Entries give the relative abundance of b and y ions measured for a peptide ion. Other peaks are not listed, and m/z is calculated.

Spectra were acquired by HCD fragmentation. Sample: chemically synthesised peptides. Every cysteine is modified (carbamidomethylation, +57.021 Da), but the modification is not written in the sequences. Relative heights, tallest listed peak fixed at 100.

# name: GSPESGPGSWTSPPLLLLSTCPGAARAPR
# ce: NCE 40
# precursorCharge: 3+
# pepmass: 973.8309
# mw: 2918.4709
145.061/13% b2
172.108/12% y3 2+
175.119/53% y1
242.114/42% b3
272.172/32% y2
343.209/23% y3
371.156/14% b4
398.233/6% y8 2+
478.248/8% y9 2+
572.288/14% y11 2+
612.262/7% b7
628.830/13% y12 2+
685.372/14% y13 2+
741.914/16% y14 2+
795.458/27% y8
846.983/22% y16 2+
895.509/100% y17 2+
939.025/45% y18 2+
955.489/8% y9
989.549/41% y19 2+
1056.537/10% y10
1082.588/34% y20 2+
1126.104/11% y21 2+
1143.569/22% y11
1154.615/13% y22 2+
1203.142/26% y23 2+
1231.652/14% y24 2+
1256.653/19% y12
1275.168/9% y25 2+
1369.737/13% y13
1482.821/8% y14
1692.958/8% y16

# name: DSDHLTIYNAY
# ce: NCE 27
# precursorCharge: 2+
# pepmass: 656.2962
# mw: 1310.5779
182.081/99% y1
253.118/58% y2
367.161/11% y3
391.688/3% b7 2+
455.152/17% b4
473.219/11% b8 2+
530.241/21% b9 2+
565.759/39% b10 2+
568.236/35% b5
643.309/2% y5
669.284/67% b6
782.368/100% b7
945.431/81% b8
1059.474/74% b9
1130.511/46% b10

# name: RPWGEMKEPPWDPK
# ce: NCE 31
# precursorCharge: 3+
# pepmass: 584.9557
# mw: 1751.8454
147.113/19% y1
244.166/100% y2
254.161/4% b2
370.192/4% y6 2+
507.745/20% b8 2+
556.271/12% b9 2+
564.281/3% y9 2+
604.798/3% b10 2+
626.305/19% b5
642.325/11% y5
697.837/3% b11 2+
739.377/36% y6
755.351/82% b12 2+
757.345/17% b6
868.420/5% y7
885.440/11% b7
1014.483/27% b8
1111.535/1% b9

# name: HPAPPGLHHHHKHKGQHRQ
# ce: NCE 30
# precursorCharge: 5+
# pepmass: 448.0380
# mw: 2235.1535
235.119/29% b2
306.156/43% b3
377.209/23% y6 2+
385.880/25% y9 3+
403.209/36% b4
404.217/18% b8 2+
445.739/52% y7 2+
472.746/22% b9 2+
509.786/46% y8 2+
522.938/18% y12 3+
557.283/22% b6
578.316/20% y9 2+
579.640/64% y14 3+
611.991/100% y15 3+
625.316/34% y5
644.342/73% y16 3+
646.845/43% y10 2+

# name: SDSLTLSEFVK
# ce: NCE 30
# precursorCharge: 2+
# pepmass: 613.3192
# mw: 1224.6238
147.113/13% y1
203.066/32% b2
246.181/6% y2
290.098/36% b3
393.250/8% y3
403.182/3% b4
412.232/1% y7 2+
504.230/5% b5
522.292/7% y4
609.324/36% y5
617.314/1% b6
722.408/42% y6
823.456/100% y7
936.540/17% y8
1023.572/27% y9
1138.599/1% y10